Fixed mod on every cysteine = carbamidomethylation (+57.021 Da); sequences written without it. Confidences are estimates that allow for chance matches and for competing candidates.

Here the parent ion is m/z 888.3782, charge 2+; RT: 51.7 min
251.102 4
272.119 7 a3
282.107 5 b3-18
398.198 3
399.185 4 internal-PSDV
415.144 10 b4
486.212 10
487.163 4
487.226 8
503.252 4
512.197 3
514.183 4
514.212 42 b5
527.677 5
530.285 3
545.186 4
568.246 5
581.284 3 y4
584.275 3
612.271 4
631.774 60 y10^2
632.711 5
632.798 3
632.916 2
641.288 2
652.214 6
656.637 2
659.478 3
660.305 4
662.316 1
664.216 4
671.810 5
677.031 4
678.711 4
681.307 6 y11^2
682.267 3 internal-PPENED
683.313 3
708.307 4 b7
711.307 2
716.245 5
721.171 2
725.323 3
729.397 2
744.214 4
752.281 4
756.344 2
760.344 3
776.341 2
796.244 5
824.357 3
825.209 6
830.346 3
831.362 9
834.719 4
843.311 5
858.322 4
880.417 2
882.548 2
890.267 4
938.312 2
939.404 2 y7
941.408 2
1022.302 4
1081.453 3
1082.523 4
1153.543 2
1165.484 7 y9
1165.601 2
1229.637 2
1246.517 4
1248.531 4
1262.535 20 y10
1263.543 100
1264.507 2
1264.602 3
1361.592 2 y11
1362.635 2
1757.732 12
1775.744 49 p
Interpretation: DPSDVPPENEDFMQR
Est. probability: 90%
Chemical formula: C74H110N20O29S | Calculated monoisotopic mass: 1774.7468 Da | Matched intensity: 40% | Backbone bonds with an ion: 6 of 14 | Stretches of unproven order: D1-D4, N9-D11, F12-R15

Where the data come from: Digestion protease: trypsin. The instrument was timsTOF Pro.